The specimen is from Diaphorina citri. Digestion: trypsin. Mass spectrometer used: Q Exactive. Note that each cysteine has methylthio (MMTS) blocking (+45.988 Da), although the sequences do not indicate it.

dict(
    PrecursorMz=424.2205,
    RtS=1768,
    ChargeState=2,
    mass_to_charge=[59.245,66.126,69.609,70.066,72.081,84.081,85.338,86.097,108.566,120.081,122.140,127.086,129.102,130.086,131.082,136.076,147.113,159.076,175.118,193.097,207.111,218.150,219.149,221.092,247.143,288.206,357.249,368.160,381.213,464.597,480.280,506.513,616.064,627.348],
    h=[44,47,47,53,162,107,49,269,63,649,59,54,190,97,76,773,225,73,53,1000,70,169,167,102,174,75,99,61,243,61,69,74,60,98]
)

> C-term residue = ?
K (lysine).

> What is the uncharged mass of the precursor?
846.426 Da, obtained as 2 × (m/z − 1.00728).

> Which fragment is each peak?
147.11 → y1 +K
218.15 → y2 +A
381.21 → y3 +Y
480.28 → y4 +V
627.35 → y5 +F
221.09 → b2 +GY
368.16 → b3 +F
129.10 → y1-H2O
130.09 → y1-NH3
193.10 → a2
219.15 → FV-CO internal
247.14 → FV internal
72.08 → imm(V)
84.08 → imm(K-NH3)
120.08 → imm(F)
136.08 → imm(Y)

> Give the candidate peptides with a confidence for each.
#1 GYFVYAK [high, 99%]

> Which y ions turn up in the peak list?
y1, y2, y3, y4 and y5.